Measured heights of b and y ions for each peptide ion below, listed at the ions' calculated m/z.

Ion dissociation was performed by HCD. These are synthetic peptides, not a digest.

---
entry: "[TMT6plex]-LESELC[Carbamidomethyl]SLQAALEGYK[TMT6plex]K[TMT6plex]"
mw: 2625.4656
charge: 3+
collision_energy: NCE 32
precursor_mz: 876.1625
mass_to_charge: [343.25,376.28,477.31,801.46,953.62,1048.52,1082.66,1195.75]
intensity: [100,50,100,50,100,50,50,50]
ion: ["b1","y1","y4(2+)","b5","y4","b7","y5","y6"]

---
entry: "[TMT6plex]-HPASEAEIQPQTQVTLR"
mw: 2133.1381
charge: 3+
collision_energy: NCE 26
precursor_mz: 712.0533
mass_to_charge: [175.12,367.23,376.20,389.25,411.72,471.77,476.24,488.32,532.78,535.32,596.81,616.38,717.43,751.39,822.43,845.48,942.54,951.47,1064.56,1070.60,1183.68,1192.62]
intensity: [5,10,13,5,23,31,90,3,23,5,13,5,10,5,8,5,100,33,15,18,3,18]
ion: ["y1","b1","b5(2+)","y3","b6(2+)","y8(2+)","b7(2+)","y4","b8(2+)","b3","b9(2+)","y5","y6","b5","b6","y7","y8","b7","b8","y9","y10","b9"]

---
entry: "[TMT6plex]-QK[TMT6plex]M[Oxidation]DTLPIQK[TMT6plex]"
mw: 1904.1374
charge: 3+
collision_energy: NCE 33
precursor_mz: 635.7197
mass_to_charge: [252.67,309.21,357.74,358.25,376.28,414.28,431.76,489.28,504.33,539.80,595.84,596.34,617.42,644.87,701.41,714.47,715.49,765.44,774.47,827.56,928.60,1043.63,1078.60,1191.68]
intensity: [2,3,63,25,36,6,5,90,51,51,7,100,15,7,6,87,27,3,4,7,18,1,2,4]
ion: ["y2(2+)","y3(2+)","y4(2+)","b2(2+)","y1","y5(2+)","b3(2+)","b4(2+)","y2","b5(2+)","y8(2+)","b6(2+)","y3","b7(2+)","b8(2+)","y4","b2","b9(2+)","y9(2+)","y5","y6","y7","b5","b6"]

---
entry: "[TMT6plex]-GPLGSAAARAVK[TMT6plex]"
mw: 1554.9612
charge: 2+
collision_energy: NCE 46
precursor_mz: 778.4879
mass_to_charge: [287.19,376.28,384.24,475.34,497.33,505.80,541.32,546.38,554.35,641.38,712.42,773.52,783.46,854.49,915.59,1002.63,1059.65,1269.78]
intensity: [95,100,20,28,23,17,6,36,23,33,38,5,39,16,8,9,18,10]
ion: ["b1","y1","b2","y2","b3","b9(2+)","b10(2+)","y3","b4","b5","b6","y5","b7","b8","y7","y8","y9","y11"]

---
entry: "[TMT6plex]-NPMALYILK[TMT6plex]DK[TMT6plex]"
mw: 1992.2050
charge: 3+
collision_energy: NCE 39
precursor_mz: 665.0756
mass_to_charge: [344.21,376.28,424.78,441.27,481.33,491.30,537.87,572.31,619.40,643.34,675.94,711.46,751.96,756.43,776.98,809.48,825.51,848.56,961.64,1032.57,1074.73,1145.66,1237.79,1350.88,1421.91]
intensity: [100,66,7,6,13,20,10,10,15,22,10,12,7,21,4,18,48,11,12,6,6,2,5,2,1]
ion: ["b1","y1","y3(2+)","b2","y4(2+)","y2","y5(2+)","b3","y6(2+)","b4","y7(2+)","y8(2+)","b9(2+)","b5","y9(2+)","b10(2+)","y10(2+)","y3","y4","b7","y5","b8","y6","y7","y8"]

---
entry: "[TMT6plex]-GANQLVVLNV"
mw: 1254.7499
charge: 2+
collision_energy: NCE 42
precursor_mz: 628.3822
mass_to_charge: [118.09,232.13,287.19,358.23,444.28,472.27,600.33,713.41,784.49,812.48,911.55]
intensity: [1,10,3,11,2,20,100,65,6,32,8]
ion: ["y1","y2","b1","b2","y4","b3","b4","b5","y7","b6","b7"]

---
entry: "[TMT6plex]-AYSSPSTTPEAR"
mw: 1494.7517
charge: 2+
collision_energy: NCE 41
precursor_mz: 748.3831
mass_to_charge: [175.12,246.16,301.21,375.20,464.27,472.25,551.30,573.30,638.33,674.35,735.39,761.38,822.42,858.43,923.47,945.46,1024.51,1032.50,1195.56,1250.61]
intensity: [67,100,73,1,40,32,41,9,65,6,1,5,16,28,13,12,10,18,17,4]
ion: ["y1","y2","b1","y3","b2","y4","b3","y5","b4","y6","b5","y7","b6","y8","b7","y9","b8","y10","y11","b10"]